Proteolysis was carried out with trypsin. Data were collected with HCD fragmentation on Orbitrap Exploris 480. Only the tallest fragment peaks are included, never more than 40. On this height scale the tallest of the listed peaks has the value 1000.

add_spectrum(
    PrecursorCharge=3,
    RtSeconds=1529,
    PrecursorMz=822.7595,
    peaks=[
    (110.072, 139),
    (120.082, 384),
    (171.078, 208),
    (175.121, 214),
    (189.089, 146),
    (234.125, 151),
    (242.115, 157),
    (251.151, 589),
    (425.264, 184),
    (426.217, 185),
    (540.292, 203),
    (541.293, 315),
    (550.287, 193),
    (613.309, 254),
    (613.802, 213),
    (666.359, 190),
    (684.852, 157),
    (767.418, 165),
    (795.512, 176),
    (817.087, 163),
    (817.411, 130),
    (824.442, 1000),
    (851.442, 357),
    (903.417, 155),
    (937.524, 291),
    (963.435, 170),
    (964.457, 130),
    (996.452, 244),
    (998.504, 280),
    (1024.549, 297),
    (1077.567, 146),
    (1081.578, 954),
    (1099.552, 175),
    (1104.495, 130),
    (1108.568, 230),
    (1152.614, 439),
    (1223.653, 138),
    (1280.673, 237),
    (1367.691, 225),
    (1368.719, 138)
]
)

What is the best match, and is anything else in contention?
LHTSQVNAFTSGAAGSLGNIDLHR
Est. probability: 0.99
Lower-ranked matches: none

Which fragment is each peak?
immonium H = 110.072, immonium F = 120.082, int(TS-H2O) = 171.078, y1 = 175.121, int(TS) = 189.089, b2 = 251.151, y3 = 425.264, b8++ = 426.217, y4 = 540.292, y10++ = 541.293, b10++ = 550.287, b12-H2O++ = 613.309, b12-NH3++ = 613.802, b6 = 666.359, y6 = 767.418, precursor-NH3+++ = 817.087, y7 = 824.442, b8 = 851.442, y8 = 937.524, b9 = 998.504, y9 = 1024.549, y10 = 1081.578, b10 = 1099.552, y22++ = 1108.568, y11 = 1152.614, y12 = 1223.653, y13 = 1280.673, y14 = 1367.691

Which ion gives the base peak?
The peak at m/z 824.442 is the ion y7, which here means the last 7 residues (GNIDLHR), charge 1+.